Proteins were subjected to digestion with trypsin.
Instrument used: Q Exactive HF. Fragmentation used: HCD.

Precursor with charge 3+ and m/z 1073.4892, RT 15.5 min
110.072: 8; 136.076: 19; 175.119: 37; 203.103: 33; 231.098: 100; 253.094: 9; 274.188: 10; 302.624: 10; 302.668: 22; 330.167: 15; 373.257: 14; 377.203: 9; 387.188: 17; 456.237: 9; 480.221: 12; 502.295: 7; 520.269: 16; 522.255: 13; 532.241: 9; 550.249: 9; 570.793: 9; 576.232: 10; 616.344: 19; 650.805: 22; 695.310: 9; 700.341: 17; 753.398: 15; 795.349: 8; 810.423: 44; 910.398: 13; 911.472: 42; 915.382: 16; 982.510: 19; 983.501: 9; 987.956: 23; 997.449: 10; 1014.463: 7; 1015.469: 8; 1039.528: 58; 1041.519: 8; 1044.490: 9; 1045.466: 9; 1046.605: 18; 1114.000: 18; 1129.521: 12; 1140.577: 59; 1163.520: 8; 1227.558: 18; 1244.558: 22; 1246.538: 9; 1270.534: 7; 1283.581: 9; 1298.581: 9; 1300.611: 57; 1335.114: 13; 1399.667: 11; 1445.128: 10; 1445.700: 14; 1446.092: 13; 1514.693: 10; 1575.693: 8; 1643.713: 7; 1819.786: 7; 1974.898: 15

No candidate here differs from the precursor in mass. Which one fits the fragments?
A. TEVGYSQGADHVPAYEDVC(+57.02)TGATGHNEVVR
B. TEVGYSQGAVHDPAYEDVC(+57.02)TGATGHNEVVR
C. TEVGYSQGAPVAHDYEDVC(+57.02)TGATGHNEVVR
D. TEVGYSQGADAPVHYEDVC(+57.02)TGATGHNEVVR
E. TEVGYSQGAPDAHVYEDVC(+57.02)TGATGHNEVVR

B - TEVGYSQGAVHDPAYEDVC(+57.02)TGATGHNEVVR. Matched fragment ions of the b and y series: 35 for A, 37 for B, 32 for C, 32 for D and 32 for E.

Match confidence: confident
Annotation:
110.072	immonium H
136.076	immonium Y
175.119	y1
203.103	a2
231.098	b2
253.094	internal-HD
274.188	y2
330.167	b3
373.257	y3
377.203	y6^2
387.188	b4
456.237	y8^2
480.221	internal-HNEV
502.295	y4
520.269	y10^2
522.255	a5
532.241	b5-18
550.249	b5
570.793	y11^2
576.232	internal-PAYED
616.344	y5
650.805	y12^2
700.341	y13^2
753.398	y6
810.423	y7
910.398	b17^2
911.472	y8
982.510	y9
987.956	y18^2
1039.528	y10
1045.466	y19^2
1114.000	y20^2
1129.521	b11
1140.577	y11
1163.520	y21^2
1227.558	y23^2
1244.558	b12
1283.581	y12-17
1300.611	y12
1335.114	y25^2
1399.667	y13
1445.128	y27^2
1514.693	y14
1575.693	b15
1819.786	b17
1974.898	y18